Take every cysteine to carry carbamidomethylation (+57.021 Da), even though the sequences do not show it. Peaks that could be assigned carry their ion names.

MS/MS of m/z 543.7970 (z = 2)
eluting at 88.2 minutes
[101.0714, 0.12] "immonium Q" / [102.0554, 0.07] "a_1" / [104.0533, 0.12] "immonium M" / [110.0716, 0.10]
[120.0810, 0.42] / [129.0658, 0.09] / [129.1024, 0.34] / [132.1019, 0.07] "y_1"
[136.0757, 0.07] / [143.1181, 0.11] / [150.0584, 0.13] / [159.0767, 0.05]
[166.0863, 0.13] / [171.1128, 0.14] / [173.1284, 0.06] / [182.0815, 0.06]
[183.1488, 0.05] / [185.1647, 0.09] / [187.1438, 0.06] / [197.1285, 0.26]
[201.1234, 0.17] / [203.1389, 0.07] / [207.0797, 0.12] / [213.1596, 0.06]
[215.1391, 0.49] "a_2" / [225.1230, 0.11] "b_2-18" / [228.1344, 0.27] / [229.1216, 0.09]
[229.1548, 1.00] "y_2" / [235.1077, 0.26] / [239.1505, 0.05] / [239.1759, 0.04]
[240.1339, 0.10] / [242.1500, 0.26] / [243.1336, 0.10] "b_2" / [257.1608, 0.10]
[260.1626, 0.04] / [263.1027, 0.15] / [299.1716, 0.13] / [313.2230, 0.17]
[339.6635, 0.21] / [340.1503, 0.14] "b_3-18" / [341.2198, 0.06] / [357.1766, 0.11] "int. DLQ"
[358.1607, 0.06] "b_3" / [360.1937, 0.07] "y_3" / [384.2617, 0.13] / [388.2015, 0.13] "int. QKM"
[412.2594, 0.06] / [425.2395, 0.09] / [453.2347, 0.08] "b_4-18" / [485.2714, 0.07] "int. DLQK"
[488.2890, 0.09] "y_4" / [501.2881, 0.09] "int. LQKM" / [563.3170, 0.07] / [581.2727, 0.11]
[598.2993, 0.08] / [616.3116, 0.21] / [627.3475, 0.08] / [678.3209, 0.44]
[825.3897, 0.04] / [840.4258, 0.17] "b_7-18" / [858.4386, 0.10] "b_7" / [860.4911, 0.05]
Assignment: EIDLQKMPL
Confidence in the match: firm
Formula: C48H83N11O15S
Precursor mass error: +0.3 ppm
Intensity explained: 35%
Cleavages seen: 6 of 8
From protein: Poly [ADP-ribose] polymerase 1 (PARP1, P09874)
Location: 690-698

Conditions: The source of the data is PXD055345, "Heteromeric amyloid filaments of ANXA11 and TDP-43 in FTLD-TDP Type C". Species sampled: Homo sapiens. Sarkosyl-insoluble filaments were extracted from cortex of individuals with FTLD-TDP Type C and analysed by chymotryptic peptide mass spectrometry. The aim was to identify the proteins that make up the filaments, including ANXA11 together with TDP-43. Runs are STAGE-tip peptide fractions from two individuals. Conditions of this sample: material: prefrontal cortex, sarkosyl-insoluble filament extract; clinical group: FTLD-TDP type C; extract: sarkosyl-insoluble, chymotrypsin digest; fraction: 3. The sample was digested using chymotrypsin. Data were collected with HCD fragmentation on Q Exactive Plus.